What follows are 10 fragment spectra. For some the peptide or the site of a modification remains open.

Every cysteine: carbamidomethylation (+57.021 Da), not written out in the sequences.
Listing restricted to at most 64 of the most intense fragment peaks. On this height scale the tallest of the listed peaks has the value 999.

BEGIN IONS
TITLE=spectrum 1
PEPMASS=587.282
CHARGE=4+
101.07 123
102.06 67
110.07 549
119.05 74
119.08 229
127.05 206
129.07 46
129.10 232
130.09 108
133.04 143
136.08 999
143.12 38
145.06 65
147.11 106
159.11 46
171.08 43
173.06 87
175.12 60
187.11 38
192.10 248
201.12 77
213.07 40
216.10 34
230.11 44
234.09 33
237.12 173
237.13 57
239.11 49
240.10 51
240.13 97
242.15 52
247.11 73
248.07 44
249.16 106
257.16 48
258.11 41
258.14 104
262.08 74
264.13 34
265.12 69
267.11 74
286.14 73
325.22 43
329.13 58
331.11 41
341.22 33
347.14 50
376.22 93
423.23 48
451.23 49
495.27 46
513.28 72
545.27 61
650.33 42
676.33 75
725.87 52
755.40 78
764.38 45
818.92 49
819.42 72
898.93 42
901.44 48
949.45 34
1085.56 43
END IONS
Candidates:
  GDIYTCSVVHEALHNHHTQK (high)
Chemical formula: C100H152N32O32S | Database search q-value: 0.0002
Identified fragments: y1 = 147.11; y3 = 376.22; y4 = 513.28; y5 = 650.33; y6 = 764.38; y7 = 901.44; y7++ = 451.23; y9 = 1085.56; y11++ = 676.33; y12++ = 725.87; y14++ = 818.92; y15++ = 898.93; y16++ = 949.45; b2 = 173.06; b3 = 286.14; y1-H2O = 129.10; y1-NH3 = 130.09; y2-H2O = 257.16; y4-H2O = 495.27; a2 = 145.06; a3 = 258.14; SV-CO internal = 159.11; SV internal = 187.11; TQ internal = 230.11; TC-CO internal = 234.09; YT-CO internal = 237.12; VH internal = 237.13; HT internal = 239.11; YT-H2O internal = 247.11; CS internal = 248.07; TC internal = 262.08; YT internal = 265.12; HE internal = 267.11; CSV-H2O internal = 329.13; CSV internal = 347.14; SVVH internal = 423.23; immonium Q = 101.07; immonium E = 102.06; immonium H = 110.07; immonium C(cam) = 133.04; immonium Y = 136.08; y14++ M+1 = 819.42

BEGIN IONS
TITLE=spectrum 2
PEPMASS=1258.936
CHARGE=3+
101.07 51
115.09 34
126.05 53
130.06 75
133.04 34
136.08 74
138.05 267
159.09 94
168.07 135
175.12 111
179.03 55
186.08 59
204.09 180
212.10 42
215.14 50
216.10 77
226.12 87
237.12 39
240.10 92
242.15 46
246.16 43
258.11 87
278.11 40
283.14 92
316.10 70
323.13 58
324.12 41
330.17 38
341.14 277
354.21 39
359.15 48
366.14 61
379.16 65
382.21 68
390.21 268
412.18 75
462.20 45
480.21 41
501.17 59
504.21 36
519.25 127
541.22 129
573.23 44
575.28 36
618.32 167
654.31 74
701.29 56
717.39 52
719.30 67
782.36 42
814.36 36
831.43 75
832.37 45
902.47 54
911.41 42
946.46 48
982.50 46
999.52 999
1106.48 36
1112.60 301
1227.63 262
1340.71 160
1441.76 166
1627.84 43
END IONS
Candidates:
  EQTYNTLLCPQDAELQENWTLDLPANVVEGSAR (high)
Chemical formula: C162H252N44O58S | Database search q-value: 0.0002
Identified fragments: y1 = 175.12; y2 = 246.16; y4 = 390.21; y5 = 519.25; y6 = 618.32; y7 = 717.39; y8 = 831.43; y9 = 902.47; y10 = 999.52; y11 = 1112.60; y12 = 1227.63; y13 = 1340.71; y14 = 1441.76; y15 = 1627.84; b2 = 258.11; b3 = 359.15; y10-NH3 = 982.50; b2-H2O = 240.10; b3-H2O = 341.14; b4-H2O = 504.21; b6-H2O = 719.30; b8-NH3 = 946.46; b9-NH3 = 1106.48; TL internal = 215.14; NT internal = 216.10; PQ internal = 226.12; LQ internal = 242.15; YN internal = 278.11; PAN internal = 283.14; TLD internal = 330.17; TYN internal = 379.16; PANV internal = 382.21; PQDA internal = 412.18; TYNT internal = 480.21; CPQD internal = 501.17; PQDAE internal = 541.22; PQDAEL internal = 654.31; immonium Q = 101.07; immonium C(cam) = 133.04; immonium Y = 136.08; immonium W = 159.09

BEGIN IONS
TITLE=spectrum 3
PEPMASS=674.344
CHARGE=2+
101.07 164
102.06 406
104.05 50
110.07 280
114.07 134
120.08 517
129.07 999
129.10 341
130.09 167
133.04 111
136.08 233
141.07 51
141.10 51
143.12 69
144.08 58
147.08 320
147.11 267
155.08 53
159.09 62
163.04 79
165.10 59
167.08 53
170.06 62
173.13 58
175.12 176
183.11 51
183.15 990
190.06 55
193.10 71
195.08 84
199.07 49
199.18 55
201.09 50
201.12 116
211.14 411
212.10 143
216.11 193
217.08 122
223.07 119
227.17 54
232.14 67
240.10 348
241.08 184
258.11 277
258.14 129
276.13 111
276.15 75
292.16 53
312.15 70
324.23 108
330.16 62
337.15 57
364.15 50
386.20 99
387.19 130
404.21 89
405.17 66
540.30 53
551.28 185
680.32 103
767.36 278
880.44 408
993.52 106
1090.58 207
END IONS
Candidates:
  EQPILSEFQEK (high)
Chemical formula: C60H94N14O21 | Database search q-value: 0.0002
Identified fragments: y1 = 147.11; y2 = 276.15; y3 = 404.21; y4 = 551.28; y5 = 680.32; y6 = 767.36; y7 = 880.44; y8 = 993.52; y9 = 1090.58; b2 = 258.11; y1-H2O = 129.10; y1-NH3 = 130.09; y2-H2O = 258.14; y3-H2O = 386.20; y3-NH3 = 387.19; b2-H2O = 240.10; b2-NH3 = 241.08; b3-H2O = 337.15; a1 = 102.06; LSE-H2O internal = 312.15; PIL internal = 324.23; LSE internal = 330.16; SEF internal = 364.15; EFQ internal = 405.17; PILSE internal = 540.30; immonium Q = 101.07; immonium F = 120.08

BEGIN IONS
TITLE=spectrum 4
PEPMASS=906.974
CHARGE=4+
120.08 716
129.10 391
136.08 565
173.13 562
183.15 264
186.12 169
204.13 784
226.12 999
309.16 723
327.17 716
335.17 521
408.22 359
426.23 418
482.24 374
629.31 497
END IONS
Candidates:
  SLPQTVPLLNFNRPFMLVITDNNGQSVFFMGK (low)
Identified fragments: y2 = 204.13; y3 = 335.17; y4 = 482.24; y5 = 629.31; b4 = 426.23; y1-H2O = 129.10; y2-H2O = 186.12; b4-H2O = 408.22; a2 = 173.13; PQ internal = 226.12; PQT-H2O internal = 309.16; PQT internal = 327.17; immonium F = 120.08

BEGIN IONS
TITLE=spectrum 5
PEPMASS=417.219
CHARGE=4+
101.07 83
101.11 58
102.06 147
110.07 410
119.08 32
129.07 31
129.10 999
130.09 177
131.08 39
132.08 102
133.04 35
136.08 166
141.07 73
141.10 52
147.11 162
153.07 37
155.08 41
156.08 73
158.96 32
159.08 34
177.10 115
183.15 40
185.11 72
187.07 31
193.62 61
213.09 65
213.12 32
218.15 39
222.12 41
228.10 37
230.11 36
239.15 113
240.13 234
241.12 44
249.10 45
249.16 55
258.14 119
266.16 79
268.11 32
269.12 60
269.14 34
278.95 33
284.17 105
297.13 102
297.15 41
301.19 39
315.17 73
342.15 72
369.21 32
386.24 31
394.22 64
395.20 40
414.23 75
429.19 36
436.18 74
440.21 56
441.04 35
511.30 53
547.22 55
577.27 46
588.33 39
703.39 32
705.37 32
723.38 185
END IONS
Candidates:
  KEGVDGTQKPDVQHK (high)
Chemical formula: C70H116N22O25 | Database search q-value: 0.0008
Identified fragments: y1 = 147.11; y2 = 284.17; y4 = 511.30; y6 = 723.38; b2 = 258.14; b3 = 315.17; b4 = 414.23; y1-H2O = 129.10; y1-NH3 = 130.09; y2-H2O = 266.16; y3-H2O = 394.22; y3-NH3 = 395.20; y6-H2O = 705.37; b2-H2O = 240.13; b2-NH3 = 241.12; b3-H2O = 297.15; a1 = 101.11; a4 = 386.24; PDVQ internal = 440.21; PDVQH internal = 577.27; immonium Q = 101.07; immonium E = 102.06; immonium H = 110.07

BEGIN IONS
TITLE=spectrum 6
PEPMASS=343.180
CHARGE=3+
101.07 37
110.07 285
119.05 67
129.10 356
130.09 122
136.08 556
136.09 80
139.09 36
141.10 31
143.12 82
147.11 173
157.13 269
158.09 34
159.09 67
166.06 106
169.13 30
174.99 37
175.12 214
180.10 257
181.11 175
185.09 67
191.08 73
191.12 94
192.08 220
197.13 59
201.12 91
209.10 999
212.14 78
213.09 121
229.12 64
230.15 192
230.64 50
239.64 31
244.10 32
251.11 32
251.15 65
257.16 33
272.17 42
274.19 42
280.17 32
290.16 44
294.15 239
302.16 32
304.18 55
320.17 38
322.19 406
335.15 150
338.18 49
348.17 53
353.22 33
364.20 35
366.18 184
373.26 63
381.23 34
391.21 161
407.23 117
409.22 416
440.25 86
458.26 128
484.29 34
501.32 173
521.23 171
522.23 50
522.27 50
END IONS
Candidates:
  AHLSPDLM[Oxidation]K (high)
Chemical formula: C44H74N12O14S | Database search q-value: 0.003
Identified fragments: y1 = 147.11; y2 = 294.15; y3 = 407.23; b2 = 209.10; b3 = 322.19; b4 = 409.22; y1-H2O = 129.10; y1-NH3 = 130.09; y2-CH4SO = 230.15; y4-CH4SO = 458.26; b3-H2O = 304.18; b4-H2O = 391.21; a2 = 181.11; a4 = 381.23; HLS-H2O internal = 320.17; HLS internal = 338.18; immonium H = 110.07

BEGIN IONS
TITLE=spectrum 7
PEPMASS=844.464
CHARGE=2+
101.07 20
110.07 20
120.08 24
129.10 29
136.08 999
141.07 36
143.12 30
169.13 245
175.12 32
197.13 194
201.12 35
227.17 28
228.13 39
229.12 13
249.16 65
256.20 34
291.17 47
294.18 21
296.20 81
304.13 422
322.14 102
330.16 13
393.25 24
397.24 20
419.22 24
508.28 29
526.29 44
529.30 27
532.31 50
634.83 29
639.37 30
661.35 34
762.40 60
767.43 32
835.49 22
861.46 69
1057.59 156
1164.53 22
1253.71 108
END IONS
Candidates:
  GTYIPVPVVTELQSGK (high)
Chemical formula: C77H126N18O24 | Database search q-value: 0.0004
Identified fragments: y3 = 291.17; y4 = 419.22; y5 = 532.31; y6 = 661.35; y7 = 762.40; y8 = 861.46; y10 = 1057.59; y10++ = 529.30; y12 = 1253.71; b3 = 322.14; y1-H2O = 129.10; b2-H2O = 141.07; b3-H2O = 304.13; PV-CO internal = 169.13; PV internal = 197.13; VT internal = 201.12; PVP internal = 294.18; VPV internal = 296.20; VTE internal = 330.16; PVPV internal = 393.25; PVVT internal = 397.24; PVVTE internal = 526.29; PVVTEL internal = 639.37; immonium Q = 101.07; immonium Y = 136.08

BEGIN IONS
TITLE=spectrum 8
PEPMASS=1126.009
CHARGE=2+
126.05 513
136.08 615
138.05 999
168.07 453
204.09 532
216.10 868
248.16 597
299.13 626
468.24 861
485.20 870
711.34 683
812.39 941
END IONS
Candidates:
  ADTNTIYTNCWVTGWGYTK (low)
Identified fragments: y2 = 248.16; y4 = 468.24; y6 = 711.34; y7 = 812.39; b5-H2O = 485.20; TN internal = 216.10; immonium Y = 136.08

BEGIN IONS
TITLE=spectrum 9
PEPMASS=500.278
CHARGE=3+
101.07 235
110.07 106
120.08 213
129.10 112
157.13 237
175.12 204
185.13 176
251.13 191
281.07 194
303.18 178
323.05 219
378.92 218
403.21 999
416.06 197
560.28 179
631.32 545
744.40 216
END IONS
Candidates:
  LADTLQILAQEGAR (fairly high)
Chemical formula: C64H111N19O22 | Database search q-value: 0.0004
Identified fragments: y1 = 175.12; y3 = 303.18; y5 = 560.28; y6 = 631.32; y7 = 744.40; b2 = 185.13; a2 = 157.13; immonium Q = 101.07

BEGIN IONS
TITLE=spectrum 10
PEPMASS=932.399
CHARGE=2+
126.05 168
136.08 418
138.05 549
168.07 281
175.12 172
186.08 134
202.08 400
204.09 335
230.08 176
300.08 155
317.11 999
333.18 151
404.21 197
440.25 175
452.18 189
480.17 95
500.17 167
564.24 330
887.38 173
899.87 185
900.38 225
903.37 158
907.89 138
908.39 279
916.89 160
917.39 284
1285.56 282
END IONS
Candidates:
  SNDYVFTDNMICAGEK (fairly high)
Chemical formula: C78H118N20O29S2 | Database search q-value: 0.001
Identified fragments: y3 = 333.18; y4 = 404.21; y5 = 564.24; y11 = 1285.56; b2 = 202.08; b3 = 317.11; b4 = 480.17; b3-NH3 = 300.08; a4 = 452.18; ND internal = 230.08; immonium Y = 136.08

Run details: This one is from Rattus norvegicus. The protease used was trypsin.